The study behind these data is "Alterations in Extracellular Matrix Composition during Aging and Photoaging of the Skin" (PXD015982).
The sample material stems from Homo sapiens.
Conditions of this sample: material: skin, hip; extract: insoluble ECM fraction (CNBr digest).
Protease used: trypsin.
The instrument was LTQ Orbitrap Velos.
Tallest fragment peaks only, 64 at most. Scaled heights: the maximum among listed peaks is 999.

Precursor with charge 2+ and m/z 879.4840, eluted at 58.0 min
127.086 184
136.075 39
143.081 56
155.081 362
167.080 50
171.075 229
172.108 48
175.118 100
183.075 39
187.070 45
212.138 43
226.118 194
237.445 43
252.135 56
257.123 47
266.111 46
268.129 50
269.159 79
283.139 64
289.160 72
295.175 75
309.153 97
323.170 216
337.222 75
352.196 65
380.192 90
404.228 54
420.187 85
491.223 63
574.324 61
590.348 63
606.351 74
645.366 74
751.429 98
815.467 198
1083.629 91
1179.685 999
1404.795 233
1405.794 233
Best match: AQGPPGAPGPLGIAGITGAR (fairly high, 90%)
Mods: none | Formula: C77H128N24O23 | Calculated mass: 1756.9584 Da | From protein: Collagen alpha-1(III) chain (COL3A1, P02461) | Organism: Homo sapiens | Peptide ends: one end was not made by the enzyme
What each peak is:
127.086  int. GP-CO
155.081  int. GP
172.108  a2
175.118  y1
183.075  b2-NH3
226.118  int. PGA
252.135  int. GPP
257.123  b3
283.139  int. QGP
309.153  int. GPPG
323.170  int. PPGA
380.192  int. QGPP
404.228  y4
491.223  b6-NH3
574.324  y6
590.348  y13^2
645.366  y7
751.429  y17^2
815.467  y9
1179.685  y13
1404.795  y16
1405.794  y16 13C